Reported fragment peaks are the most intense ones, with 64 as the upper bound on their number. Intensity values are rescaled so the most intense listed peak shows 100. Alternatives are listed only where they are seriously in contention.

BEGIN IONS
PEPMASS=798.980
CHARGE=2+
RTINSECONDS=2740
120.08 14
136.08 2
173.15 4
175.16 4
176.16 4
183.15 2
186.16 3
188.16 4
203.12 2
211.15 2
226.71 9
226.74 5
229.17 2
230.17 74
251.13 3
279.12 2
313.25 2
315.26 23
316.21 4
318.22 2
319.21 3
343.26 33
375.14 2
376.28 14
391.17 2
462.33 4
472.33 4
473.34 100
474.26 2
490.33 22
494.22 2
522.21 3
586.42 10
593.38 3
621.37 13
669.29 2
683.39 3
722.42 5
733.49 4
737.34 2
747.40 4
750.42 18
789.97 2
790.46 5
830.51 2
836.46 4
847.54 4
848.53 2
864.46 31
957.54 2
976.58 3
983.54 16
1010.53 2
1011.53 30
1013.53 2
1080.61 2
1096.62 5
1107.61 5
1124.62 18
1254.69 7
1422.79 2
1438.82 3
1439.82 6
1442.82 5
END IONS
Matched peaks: 376.28 (y1 +K[+229.1629]), 473.34 (y2 +P), 586.42 (y3 +L), 733.49 (y4 +F), 847.54 (y5 +N), 976.58 (y6 +E), 1254.69 (y8 +FM), 343.26 (b1 +[+229.1629]-I), 490.33 (b2 +F), 621.37 (b3 +M), 750.42 (b4 +E), 864.46 (b5 +N), 1011.53 (b6 +F), 1124.62 (b7 +L), 830.51 (y5-17), 315.26 (a1), 462.33 (a2), 593.38 (a3), 722.42 (a4), 836.46 (a5), 983.54 (a6), 1096.62 (a7), 789.97 (parent-18^2), 790.46 (parent-17^2), 183.15 (LP-28 internal), 211.15 (LP internal), 251.13 (FM-28 internal), 279.12 (FM internal), 375.14 (MEN internal), 391.17 (ENF internal), 522.21 (FMEN internal), 120.08 (imm. F), 230.17 (whole tag), 848.53 (y5 13C)
Call: [+229.1629]-IFMENFLPK[+229.1629]
Confidence in the match: 99%
Formula: C71[13C]8H123N13[15N]2O17S | Intensity explained: 84% | Bonds covered: 8 of 8 | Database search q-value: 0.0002

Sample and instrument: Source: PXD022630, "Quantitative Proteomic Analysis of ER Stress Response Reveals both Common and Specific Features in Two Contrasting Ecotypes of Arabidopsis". Biological source: Arabidopsis thaliana. Sample details: material: whole seedlings. Proteins were subjected to digestion with trypsin. Instrument used: Q Exactive. Fragmentation used: HCD.